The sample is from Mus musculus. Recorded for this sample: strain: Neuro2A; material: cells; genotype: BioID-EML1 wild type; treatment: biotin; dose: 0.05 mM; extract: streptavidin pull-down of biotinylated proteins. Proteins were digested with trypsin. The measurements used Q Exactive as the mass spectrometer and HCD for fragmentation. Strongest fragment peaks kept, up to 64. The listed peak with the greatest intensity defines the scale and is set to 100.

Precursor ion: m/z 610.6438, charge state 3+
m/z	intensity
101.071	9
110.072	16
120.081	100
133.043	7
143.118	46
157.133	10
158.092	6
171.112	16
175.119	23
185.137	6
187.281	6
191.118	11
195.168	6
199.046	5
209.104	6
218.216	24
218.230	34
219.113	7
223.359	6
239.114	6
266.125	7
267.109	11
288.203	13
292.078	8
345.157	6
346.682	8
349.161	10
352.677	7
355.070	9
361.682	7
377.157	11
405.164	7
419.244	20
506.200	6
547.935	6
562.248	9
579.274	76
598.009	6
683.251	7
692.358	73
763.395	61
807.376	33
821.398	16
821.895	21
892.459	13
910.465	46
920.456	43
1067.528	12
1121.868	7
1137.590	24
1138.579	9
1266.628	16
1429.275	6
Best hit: AVQGAHEGGIFALC[+57.0215]MLR
Posterior probability: 99%
Molecular formula: C79H128N24O22S2
Precursor mass error: +1.1 ppm
Bonds covered: 11 of 16
Protein: Echinoderm microtubule-associated protein-like 1 (Eml1, Q05BC3)
Position in protein: 453-469
Protein's organism: Mus musculus
Cleavage: one end was not made by the enzyme
Residues the ladder does not order: A1-V2, Q3-H6
Ion assignments: 175.119 y1+, 288.203 y2+, 419.244 y3+, 579.274 y4+, 692.358 y5+, 346.682 y5++, 763.395 y6+, 910.465 y7+, 1137.590 y10+, 1266.628 y11+, 171.112 b2+, 807.376 b9+, 920.456 b10+, 1067.528 b11+, 158.092 y1-NH3+, 562.248 y4-NH3+, 821.398 y15-H2O++, 821.895 y15-NH3++, 143.118 a2+, 892.459 a10+, 191.118 FA-CO internal, 209.104 AH internal, 219.113 FA internal, 239.114 HE-CO internal, 266.125 GAH internal, 267.109 HE internal, 292.078 C[+57.0215]M internal, 345.157 ALC[+57.0215] internal, 405.164 LC[+57.0215]M internal, 101.071 Q immonium, 110.072 H immonium, 120.081 F immonium, 133.043 C(cam) immonium